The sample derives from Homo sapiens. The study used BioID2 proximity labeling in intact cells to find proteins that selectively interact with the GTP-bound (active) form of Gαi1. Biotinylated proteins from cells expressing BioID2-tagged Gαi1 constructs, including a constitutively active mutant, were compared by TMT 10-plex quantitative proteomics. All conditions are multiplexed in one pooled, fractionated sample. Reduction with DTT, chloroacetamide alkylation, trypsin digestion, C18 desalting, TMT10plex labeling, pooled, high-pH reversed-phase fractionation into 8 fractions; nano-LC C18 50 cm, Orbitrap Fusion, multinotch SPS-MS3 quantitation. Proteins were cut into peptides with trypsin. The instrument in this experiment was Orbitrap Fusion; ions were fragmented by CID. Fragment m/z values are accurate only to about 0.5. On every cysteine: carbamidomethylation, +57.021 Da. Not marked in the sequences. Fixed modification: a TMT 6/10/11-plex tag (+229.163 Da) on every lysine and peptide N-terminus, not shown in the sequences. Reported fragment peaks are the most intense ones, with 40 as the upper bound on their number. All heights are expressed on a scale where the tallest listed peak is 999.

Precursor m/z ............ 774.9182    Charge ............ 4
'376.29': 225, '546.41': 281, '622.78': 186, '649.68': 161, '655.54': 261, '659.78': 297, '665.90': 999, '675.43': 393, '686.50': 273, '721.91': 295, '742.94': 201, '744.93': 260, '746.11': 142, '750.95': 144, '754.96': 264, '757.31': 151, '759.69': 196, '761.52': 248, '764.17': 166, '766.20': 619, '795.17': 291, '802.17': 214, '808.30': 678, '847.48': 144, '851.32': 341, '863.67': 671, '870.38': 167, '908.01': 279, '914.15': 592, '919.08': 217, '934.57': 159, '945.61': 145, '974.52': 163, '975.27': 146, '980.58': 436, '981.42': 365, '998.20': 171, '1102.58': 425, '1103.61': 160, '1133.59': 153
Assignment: LTQTSGQSTHTHKEPASGDEGIK - high, 99%
Formula: C123[13C]12H221N34[15N]3O45
Theoretical neutral mass: 3095.6456 Da
Error: -0.6 ppm
Bond coverage: 13 of 22
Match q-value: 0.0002
From protein: Proliferation marker protein Ki-67 (MKI67, P46013)
Position in protein: 2622-2644
Taxon: Homo sapiens
Precursor neutral mass: 3095.644 Da
Assigned peaks:
376.29	y1
546.41	y3
655.54	y14^3 or b4-H2O
665.90	b14^3
675.43	y4
686.50	b11^2
721.91	b16^3
750.95	b17^3
754.96	b12^2
795.17	y11^2
808.30	b19^3
847.48	y6
851.32	b20^3
863.67	y12^2
870.38	b21^3
908.01	b22^3
914.15	y13^2
919.08	y22^3
934.57	y7
945.61	b7
998.20	b14^2
1102.58	y9
1103.61	y9 13C
1133.59	b9